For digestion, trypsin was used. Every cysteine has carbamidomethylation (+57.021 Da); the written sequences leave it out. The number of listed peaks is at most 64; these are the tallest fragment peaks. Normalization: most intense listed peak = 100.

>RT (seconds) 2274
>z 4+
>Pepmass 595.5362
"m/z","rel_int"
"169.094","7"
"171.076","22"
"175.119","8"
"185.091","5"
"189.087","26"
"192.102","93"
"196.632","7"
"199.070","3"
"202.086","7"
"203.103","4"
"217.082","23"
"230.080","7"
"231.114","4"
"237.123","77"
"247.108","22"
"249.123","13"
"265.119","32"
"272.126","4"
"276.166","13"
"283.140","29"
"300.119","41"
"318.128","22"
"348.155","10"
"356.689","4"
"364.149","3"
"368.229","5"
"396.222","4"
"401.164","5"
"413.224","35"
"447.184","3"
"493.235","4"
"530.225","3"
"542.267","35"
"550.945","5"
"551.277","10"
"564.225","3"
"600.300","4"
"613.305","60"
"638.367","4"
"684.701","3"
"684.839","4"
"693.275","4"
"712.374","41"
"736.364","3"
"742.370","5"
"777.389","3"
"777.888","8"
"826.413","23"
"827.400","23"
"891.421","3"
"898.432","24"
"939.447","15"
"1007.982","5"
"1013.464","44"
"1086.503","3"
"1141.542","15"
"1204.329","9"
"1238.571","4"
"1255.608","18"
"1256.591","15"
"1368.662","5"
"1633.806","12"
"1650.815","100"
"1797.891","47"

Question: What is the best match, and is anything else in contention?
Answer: YTTSEFPANLNKDADVAEHTR (99%)

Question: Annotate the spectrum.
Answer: [(1650.82, "y15+"), (237.12, "a2+"), (613.31, "y5+"), (1797.89, "y16+"), (1013.46, "y9+"), (300.12, "TSE-H2O internal"), (712.37, "y6+"), (542.27, "y4+"), (413.22, "y3+"), (265.12, "b2+"), (283.14, "PAN internal"), (189.09, "TS internal"), (898.43, "y8+"), (217.08, "SE internal"), (827.40, "y7+"), (247.11, "b2-H2O+"), (171.08, "TS-H2O internal"), (318.13, "TSE internal"), (1255.61, "y11+"), (1141.54, "y10+"), (276.17, "y2+"), (1633.81, "y15-NH3+"), (551.28, "y15+++ isotope"), (348.16, "b3-H2O+"), (175.12, "y1+"), (185.09, "TT-H2O internal"), (550.95, "y15+++"), (401.16, "DADV internal"), (203.10, "TT internal"), (356.69, "y6++"), (684.84, "y12++"), (396.22, "PANL internal"), (1238.57, "b11+"), (564.23, "b5-H2O+"), (364.15, "SEF internal"), (777.39, "y14++"), (199.07, "SE-H2O internal")]